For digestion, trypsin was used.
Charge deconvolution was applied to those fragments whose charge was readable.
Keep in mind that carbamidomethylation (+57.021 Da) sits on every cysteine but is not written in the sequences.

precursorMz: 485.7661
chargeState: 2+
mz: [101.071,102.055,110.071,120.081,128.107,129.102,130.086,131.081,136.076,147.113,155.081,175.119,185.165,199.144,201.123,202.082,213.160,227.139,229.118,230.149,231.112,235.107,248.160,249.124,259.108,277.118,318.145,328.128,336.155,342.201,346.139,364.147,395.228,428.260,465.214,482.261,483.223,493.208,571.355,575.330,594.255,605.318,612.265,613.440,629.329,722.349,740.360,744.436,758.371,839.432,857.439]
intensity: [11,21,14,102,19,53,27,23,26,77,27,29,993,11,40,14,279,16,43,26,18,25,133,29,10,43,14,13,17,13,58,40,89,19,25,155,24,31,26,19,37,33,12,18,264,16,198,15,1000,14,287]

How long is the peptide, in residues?
8 residues in total.

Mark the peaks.
102.055 -> imm(E); 120.081 -> imm(F); 129.102 -> y1-H2O; 130.086 -> y1-NH3; 147.113 -> y1; 185.165 -> a2; 201.123 -> internal-VE-CO; 213.160 -> b2; 229.118 -> internal-VE; 230.149 -> y2-H2O; 231.112 -> internal-FT-H2O; 235.107 -> internal-FS; 248.160 -> y2; 249.124 -> internal-FT; 259.108 -> internal-EF-H2O; 277.118 -> internal-EF; 318.145 -> internal-SFT-H2O; 336.155 -> internal-SFT; 342.201 -> b3; 346.139 -> internal-EFS-H2O; 364.147 -> internal-EFS; 395.228 -> y3; 482.261 -> y4; 483.223 -> internal-FSFT; 629.329 -> y5; 740.360 -> y6-H2O; 758.371 -> y6; 839.432 -> y7-H2O; 857.439 -> y7

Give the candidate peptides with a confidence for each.
LVEFSFTK, confident

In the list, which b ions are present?
b2 and b3.

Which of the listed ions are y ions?
y1, y2, y3, y4, y5, y6 and y7.

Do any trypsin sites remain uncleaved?
None were missed.

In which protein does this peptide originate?
Zinc finger BED domain-containing protein DAYSLEEPER-like (LOC104213756, A0A1U7V019, Nicotiana sylvestris), residues 612 to 619; number of other genes with the same peptide: 4.